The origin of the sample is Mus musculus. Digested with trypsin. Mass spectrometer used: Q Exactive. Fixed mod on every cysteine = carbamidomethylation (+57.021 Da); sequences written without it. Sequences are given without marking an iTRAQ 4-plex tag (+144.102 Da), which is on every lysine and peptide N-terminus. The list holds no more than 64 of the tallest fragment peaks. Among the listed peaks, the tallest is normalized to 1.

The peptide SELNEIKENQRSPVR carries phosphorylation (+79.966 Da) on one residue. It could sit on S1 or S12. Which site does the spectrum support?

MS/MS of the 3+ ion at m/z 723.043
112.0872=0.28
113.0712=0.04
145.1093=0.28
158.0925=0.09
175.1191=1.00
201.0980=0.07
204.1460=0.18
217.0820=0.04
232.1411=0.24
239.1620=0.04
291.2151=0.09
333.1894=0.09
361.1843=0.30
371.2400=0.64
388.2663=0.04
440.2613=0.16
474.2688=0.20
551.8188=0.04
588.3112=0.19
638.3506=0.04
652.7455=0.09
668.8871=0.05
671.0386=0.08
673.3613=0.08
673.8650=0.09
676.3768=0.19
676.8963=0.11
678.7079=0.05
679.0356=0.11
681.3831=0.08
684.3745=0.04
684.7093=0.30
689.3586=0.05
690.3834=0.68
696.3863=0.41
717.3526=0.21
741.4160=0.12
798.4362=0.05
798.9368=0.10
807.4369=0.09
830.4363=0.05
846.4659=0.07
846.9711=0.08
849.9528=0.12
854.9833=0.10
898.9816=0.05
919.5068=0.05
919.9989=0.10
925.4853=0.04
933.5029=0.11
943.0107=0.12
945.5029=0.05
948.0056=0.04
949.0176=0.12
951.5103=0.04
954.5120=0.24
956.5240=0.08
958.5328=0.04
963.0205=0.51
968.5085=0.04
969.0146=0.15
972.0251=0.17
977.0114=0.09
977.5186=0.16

The residue carrying it is S12: SELNEIKENQRS[+79.9663]PVR. Putting the modification on S12 matches b1 at 232.1411, b2 at 361.1843 and b3 at 474.2688; putting it on S1 does not.

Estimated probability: 99%
Matched peaks:
- y1, 175.1191
- y3, 371.2400
- b1, 232.1411
- b2, 361.1843
- b3, 474.2688
- b4, 588.3112
- b5, 717.3526
- b6, 830.4363
- b7++, 551.8188
- b9++, 673.3613
- y1-NH3, 158.0925
- y4-H3PO4, 440.2613
- y10-H3PO4++, 676.8963
- y11-H3PO4++, 741.4160
- y12-H3PO4++, 798.4362
- y13-H3PO4++, 854.9833
- y14-H3PO4++, 919.5068
- b12-H3PO4++, 849.9528
- b14-H3PO4++, 948.0056
- a1, 204.1460
- a2, 333.1894
- a5, 689.3586
- precursor-H3PO4+++, 690.3834
- imm(R-NH3), 112.0872
- intact tag, 145.1093
- b9++ 13C, 673.8650